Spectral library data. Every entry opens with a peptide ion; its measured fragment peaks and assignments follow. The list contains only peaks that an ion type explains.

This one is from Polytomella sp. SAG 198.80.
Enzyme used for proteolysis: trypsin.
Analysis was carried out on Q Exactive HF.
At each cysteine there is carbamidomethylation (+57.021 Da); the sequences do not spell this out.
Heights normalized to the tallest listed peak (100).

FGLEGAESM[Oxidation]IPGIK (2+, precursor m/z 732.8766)
120.081 14 F immonium
129.102 4 y1-H2O
147.112 2 y1
205.097 9 b2
268.164 4 internal-IPG
317.217 8 y3
318.181 6 b3
414.269 100 y4
527.352 9 y5
674.390 6 y6
761.423 23 y7
890.458 27 y8
897.497 15 y9-CH4SO
954.519 68 y10-CH4SO
961.487 14 y9
1018.517 78 y10
1083.563 36 y11-CH4SO
1147.569 38 y11
Probability correct: 99%

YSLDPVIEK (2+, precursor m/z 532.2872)
129.102 1 y1-H2O
136.076 25 Y immonium
169.133 3 internal-PV-CO
173.128 2 internal-SL-CO
197.128 7 internal-PV
201.122 2 internal-SL
223.107 15 a2
233.092 2 b2-H2O
243.134 2 internal-IE
251.102 7 b2
258.144 5 y2-H2O
276.155 7 y2
293.184 1 y5^2
310.212 6 internal-PVI
312.155 9 internal-DPV
316.151 2 internal-SLD
326.170 3 internal-LDP
346.175 2 b3-H2O
389.239 22 y3
413.202 3 internal-SLDP
425.237 9 internal-LDPV
439.255 11 internal-PVIE
479.214 3 b4
488.305 3 y4
585.360 100 y5
700.389 21 y6
813.464 24 y7
900.504 40 y8
Probability correct: 99%

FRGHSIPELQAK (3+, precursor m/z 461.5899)
110.072 8 H immonium
120.081 8 F immonium
129.102 15 y1-H2O
130.087 5 y1-NH3
147.113 7 y1
195.089 4 internal-GH
199.108 6 internal-PE-CO
218.150 6 y2
227.102 15 internal-PE
249.632 14 b4^2
284.143 14 b5-H2O^2
287.149 3 b2-NH3
293.148 28 b5^2
313.187 3 internal-LQA
329.181 8 y3-NH3
340.187 19 internal-IPE
343.200 15 y6^2
346.209 5 y3
459.293 29 y4
468.245 21 internal-PELQ
498.258 46 b4
539.280 24 internal-PELQA
557.293 32 a5
567.279 56 b5-H2O
585.292 81 b5
588.335 28 y5
668.360 7 y6-NH3
670.378 52 a6
685.389 100 y6
698.375 36 b6
Probability correct: 99%

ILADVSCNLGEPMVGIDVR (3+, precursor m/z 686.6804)
175.118 3 y1
199.179 3 a2
227.174 2 b2
229.097 3 internal-PM
274.185 19 y2
286.137 1 internal-ADV
300.154 1 internal-LAD
328.165 1 internal-PMV
362.108 1 internal-SCN
385.190 1 internal-PMVG
388.163 1 internal-CNL
389.214 1 y3
399.220 2 internal-LADV
413.237 2 b4
443.743 5 y8^2
461.181 2 internal-VSCN
475.196 2 internal-SCNL
512.305 2 b5
559.316 26 y5
613.302 4 internal-PMVGID
658.386 29 y6
789.419 24 y7
873.407 12 b8
886.475 100 y8
1072.539 32 y10
Probability correct: 99%

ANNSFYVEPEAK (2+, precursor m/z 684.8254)
120.081 4 F immonium
129.102 11 y1-H2O
130.087 3 y1-NH3
136.076 5 Y immonium
147.113 6 y1
186.087 8 b2
218.150 13 y2
227.102 5 internal-EP
263.138 2 internal-YV
298.141 7 internal-PEA
300.128 3 b3
311.139 4 internal-FY
329.183 4 y3-H2O
347.192 2 y3
349.150 4 internal-NSF
370.134 3 b4-NH3
387.161 3 b4
392.180 2 internal-YVE
398.171 4 internal-SFY
410.206 3 internal-FYV
426.236 4 y4-H2O
444.245 100 y4
555.275 34 y5-H2O
573.289 22 y5
672.354 36 y6
835.418 97 y7
982.482 48 y8
1069.516 16 y9
Probability correct: 99%